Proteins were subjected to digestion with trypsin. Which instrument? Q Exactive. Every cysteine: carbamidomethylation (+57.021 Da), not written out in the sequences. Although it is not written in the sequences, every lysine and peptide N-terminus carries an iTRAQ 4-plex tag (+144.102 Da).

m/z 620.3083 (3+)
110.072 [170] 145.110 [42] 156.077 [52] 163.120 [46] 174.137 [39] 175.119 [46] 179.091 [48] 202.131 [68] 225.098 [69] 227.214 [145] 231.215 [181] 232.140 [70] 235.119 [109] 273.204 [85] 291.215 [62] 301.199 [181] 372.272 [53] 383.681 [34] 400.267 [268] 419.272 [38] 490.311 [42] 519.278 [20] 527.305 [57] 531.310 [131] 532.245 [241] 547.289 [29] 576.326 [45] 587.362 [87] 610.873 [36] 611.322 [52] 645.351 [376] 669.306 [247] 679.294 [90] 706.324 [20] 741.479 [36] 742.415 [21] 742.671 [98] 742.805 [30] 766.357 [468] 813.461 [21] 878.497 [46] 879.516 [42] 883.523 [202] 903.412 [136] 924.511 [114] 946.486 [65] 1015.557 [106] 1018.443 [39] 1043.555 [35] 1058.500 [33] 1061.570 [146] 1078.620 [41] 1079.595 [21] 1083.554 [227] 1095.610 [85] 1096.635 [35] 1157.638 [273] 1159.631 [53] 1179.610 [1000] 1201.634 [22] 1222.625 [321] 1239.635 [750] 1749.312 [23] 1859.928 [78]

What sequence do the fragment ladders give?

Taking the precursor at m/z 620.3083 with its charge of 3+, we get a neutral mass of 1857.903 Da.

Reading the y ions from the C-terminus, with water plus a proton (19.018) as the start:
y1 175.119: +156.101 = R
y2 232.140: +57.021 = G
y? 532.245: +300.105 = a mass that would fit H + Y, or N + W
y? 669.306: +137.061 = H
y? 766.357: +97.051 = P
y? 903.412: +137.055 = H
y? 1018.443: +115.031 = D
What is left from the last y ion to MH+: 840.47 = a gap, not read here

Here is the b series, read from the N-terminus and starting from a proton (1.007):
b1 202.131: +201.124 = G with the terminal +144.10
b2 301.199: +99.068 = V
b3 400.267: +99.068 = V
b4 531.310: +131.043 = M
b5 645.351: +114.041 = N

b 645.351 plus y 1018.443 differs from the neutral mass plus two protons by 196.12 = a mass that would fit P + V

Result: GVVMN<gap 196.12>DHPH<gap 300.105>GR, incomplete where a mass is shown.

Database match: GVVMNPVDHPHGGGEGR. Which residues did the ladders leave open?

PV weighs 196.121, for the gap of 196.12.
GGGE weighs 300.107, for the gap of 300.105.
Peptide mass: 1857.903 Da (calculated).

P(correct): 0.99
Annotation: immonium H (110.072); tag ion (145.110); a1 (174.137); y1 (175.119); b1 (202.131); y2 (232.140); a2 (273.204); b2 (301.199); a3 (372.272); y8^2 (383.681); b3 (400.267); b4 (531.310); y6 (532.245); b5 (645.351); y7 (669.306); y8 (766.357); y9 (903.412); y10 (1018.443)